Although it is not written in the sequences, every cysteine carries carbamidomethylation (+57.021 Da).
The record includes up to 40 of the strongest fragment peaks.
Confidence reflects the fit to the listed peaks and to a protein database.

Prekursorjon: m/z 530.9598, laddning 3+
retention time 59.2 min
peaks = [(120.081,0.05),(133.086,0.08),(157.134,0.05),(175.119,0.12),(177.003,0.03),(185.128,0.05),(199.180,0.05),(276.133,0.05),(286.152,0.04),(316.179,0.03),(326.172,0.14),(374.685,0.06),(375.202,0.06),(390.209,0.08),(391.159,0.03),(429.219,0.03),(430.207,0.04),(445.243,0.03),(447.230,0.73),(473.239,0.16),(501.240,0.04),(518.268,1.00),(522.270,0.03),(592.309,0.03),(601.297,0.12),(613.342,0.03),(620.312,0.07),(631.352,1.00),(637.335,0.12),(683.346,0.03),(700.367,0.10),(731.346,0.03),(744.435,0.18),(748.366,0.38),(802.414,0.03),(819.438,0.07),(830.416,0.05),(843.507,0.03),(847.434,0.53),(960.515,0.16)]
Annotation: {"175.119": "y1", "390.209": "y3", "447.230": "y4", "518.268": "y5", "631.352": "y6", "316.179": "y6(2+)", "744.435": "y7", "843.507": "y8", "473.239": "b4", "620.312": "b5", "748.366": "b6", "847.434": "b7", "960.515": "b8", "286.152": "y2-NH3", "429.219": "y4-H2O", "430.207": "y4-NH3", "501.240": "y5-NH3", "613.342": "y6-H2O", "731.346": "b6-NH3", "445.243": "a4", "592.309": "a5", "819.438": "a7", "157.134": "internal-LA-CO", "185.128": "internal-LA", "276.133": "internal-FQ", "326.172": "internal-PLD", "375.202": "internal-FQV", "391.159": "internal-DFQ", "601.297": "internal-PLDFQ", "700.367": "internal-PLDFQV", "120.081": "Imm-F"}
ID: FPLDFQVILAGSQR, very high
Modified residues: none | Molecular formula: C74H115N19O20 | Monoisotopic mass: 1589.8566 Da | Explained intensity: 92% | Protein match: Calpain-13 (CAPN13, Q6MZZ7) | Measured neutral mass: 1589.858 Da | Order not fixed by the main ion series: F1-D4, S12-Q13

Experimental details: The sample was prepared from Homo sapiens. Protease used: trypsin. Peptides were fragmented with HCD.